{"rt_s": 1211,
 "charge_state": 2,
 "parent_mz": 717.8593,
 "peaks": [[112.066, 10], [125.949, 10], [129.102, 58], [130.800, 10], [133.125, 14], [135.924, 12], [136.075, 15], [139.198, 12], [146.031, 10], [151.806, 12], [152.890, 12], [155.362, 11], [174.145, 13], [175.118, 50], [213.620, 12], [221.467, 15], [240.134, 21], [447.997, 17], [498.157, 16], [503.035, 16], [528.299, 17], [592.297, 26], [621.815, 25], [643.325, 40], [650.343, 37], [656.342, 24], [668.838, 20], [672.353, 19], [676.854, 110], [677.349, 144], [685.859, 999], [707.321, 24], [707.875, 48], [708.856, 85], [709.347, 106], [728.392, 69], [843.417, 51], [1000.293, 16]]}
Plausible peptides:
  KGNSLIDDM(ox)NRR: strong, 90%
PTMs: oxidation on M9
Calculated monoisotopic mass: 1433.7045 Da
Mass error: -0.3 ppm
Bond coverage: 3 of 11
Neutral mass: 1433.704 Da
Explained peaks:
mz,ion
175.118,y1
592.297,y4
707.321,y5
728.392,b7
843.417,b8
528.299,y4-64
643.325,y5-64
685.859,precursor-64^2
708.856,precursor-18^2
709.347,precursor-17^2

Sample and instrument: Material from Prevotella intermedia ATCC 25611 = DSM 20706 was analysed. Sample details: strain: ATCC 25611. The protein sample was treated with trypsin for digestion. Which instrument? Orbitrap Fusion Lumos.